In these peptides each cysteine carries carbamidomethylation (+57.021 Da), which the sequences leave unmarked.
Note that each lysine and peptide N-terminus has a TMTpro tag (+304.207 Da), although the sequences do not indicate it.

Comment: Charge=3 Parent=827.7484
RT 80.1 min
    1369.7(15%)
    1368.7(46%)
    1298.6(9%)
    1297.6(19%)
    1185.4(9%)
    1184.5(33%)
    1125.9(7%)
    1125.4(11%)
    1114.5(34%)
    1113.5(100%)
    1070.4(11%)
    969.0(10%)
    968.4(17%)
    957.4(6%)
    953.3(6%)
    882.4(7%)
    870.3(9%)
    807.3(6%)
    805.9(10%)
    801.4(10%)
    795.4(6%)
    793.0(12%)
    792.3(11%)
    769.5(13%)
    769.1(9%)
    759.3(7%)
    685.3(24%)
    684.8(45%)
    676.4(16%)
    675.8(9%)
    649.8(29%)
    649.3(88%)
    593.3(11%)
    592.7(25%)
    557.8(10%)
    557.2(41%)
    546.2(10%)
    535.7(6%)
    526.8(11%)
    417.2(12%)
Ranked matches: {"DYWTSLNLAPQENVEGQGR": 0.99}
Modified residues: only the fixed ones
Calculated monoisotopic mass: 2480.2257 Da
Explained intensity: 73%
Cleavages seen: 11 of 18
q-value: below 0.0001
Protein: Bifunctional protein (KY5_1314c, A0A291Q3Z8)
Location: 815-833
Protein's organism: Streptomyces formicae
Residues whose order the peaks leave open: D1-W3, P10-E12, N13-V14, G16-Q17, G18-R19
Peak labels:
y(4)+	417.2
b(6)++	535.7
y(5)+	546.2
y(10)++	557.2
y(11)++	592.7
y(12)++	649.3
b(9)-H2O++	675.8
b(9)++	684.8
y(7)+	759.3
b(3)+	769.5
b(4)+	870.3
b(5)+	957.4
b(14)++	968.4
b(6)+	1070.4
y(10)+	1113.5
y(10)+ iso1	1114.5
b(17)++	1125.4
y(11)+	1184.5
y(11)+ iso1	1185.4
y(12)+ or b(8)+	1297.6
b(9)+	1368.7
b(9)+ iso1	1369.7

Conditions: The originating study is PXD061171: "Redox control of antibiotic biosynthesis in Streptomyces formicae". Taxonomy: Streptomyces formicae. Sample conditions: material: whole-cell biomass; medium: SFM agar; time: 5 days growth. Digestion was done with trypsin. Mass spectrometer: Orbitrap Eclipse. Fragmentation method: CID. Fragments were measured at unit resolution, so match them within 0.5 m/z.